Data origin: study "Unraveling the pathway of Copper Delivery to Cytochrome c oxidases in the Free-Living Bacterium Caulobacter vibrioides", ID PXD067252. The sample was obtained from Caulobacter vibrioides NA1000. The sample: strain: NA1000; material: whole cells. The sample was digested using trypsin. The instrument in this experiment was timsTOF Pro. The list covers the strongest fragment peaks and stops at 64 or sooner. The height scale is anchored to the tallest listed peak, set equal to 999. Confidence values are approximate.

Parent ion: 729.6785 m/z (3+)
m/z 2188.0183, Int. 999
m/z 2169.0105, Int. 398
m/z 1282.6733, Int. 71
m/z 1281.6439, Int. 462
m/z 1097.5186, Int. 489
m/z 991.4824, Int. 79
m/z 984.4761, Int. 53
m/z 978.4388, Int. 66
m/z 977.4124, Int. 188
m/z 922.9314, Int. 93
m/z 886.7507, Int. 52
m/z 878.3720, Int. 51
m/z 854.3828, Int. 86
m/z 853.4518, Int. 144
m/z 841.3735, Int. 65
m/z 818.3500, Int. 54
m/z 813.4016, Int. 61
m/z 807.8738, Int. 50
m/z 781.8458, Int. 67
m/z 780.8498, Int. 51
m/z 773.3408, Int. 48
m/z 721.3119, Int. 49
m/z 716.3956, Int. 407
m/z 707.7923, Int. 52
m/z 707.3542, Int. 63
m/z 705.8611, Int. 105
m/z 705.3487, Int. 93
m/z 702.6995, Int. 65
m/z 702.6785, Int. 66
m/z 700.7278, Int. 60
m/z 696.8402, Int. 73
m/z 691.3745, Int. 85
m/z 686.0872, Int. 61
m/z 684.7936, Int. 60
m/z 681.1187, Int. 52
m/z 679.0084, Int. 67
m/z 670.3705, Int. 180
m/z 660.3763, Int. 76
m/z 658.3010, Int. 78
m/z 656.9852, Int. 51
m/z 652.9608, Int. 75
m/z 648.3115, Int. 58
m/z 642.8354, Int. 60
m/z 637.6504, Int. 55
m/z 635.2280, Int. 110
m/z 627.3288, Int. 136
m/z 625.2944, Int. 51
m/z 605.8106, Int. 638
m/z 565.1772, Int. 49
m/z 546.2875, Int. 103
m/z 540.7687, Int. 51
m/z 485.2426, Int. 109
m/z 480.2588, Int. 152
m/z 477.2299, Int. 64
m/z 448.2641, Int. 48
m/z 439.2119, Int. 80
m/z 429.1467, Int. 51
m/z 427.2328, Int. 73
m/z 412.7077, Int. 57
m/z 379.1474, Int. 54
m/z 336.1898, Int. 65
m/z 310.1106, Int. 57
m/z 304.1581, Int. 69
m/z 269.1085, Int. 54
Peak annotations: 304.1581 is y(2) +ER, 546.2875 is y(4) +IE, 716.3956 is y(6) +GL, 853.4518 is y(7) +H, 427.2328 is y(7)^2, 1097.5186 is y(9) +ED, 605.8106 is y(10)^2 +L, 1281.6439 is y(11) +A, 705.3487 is y(12)^2 +Q, 780.8498 is y(13)^2 +C(triox), 854.3828 is y(14)^2 +F, 922.9314 is y(15)^2 +H, 658.3010 is y(16)^3 +Q, 480.2588 is b(4), 627.3288 is b(5) +F, 977.4124 is b(8) +C(triox)QA, 696.8402 is y(12)-NH3^2, 978.4388 is y(16)-NH3^2
Leading candidate: LTQHFC(triox)QALEDHGLIEER, 90%
PTMs: trioxidation on C6; Calculated monoisotopic mass: 2186.0062 Da; Error: +3.4 ppm; Intensity explained: 44%; Species: Caulobacter vibrioides; Residues whose order the peaks leave open: L1-T2, E10-D11, G13-L14, I15-E16, E17-R18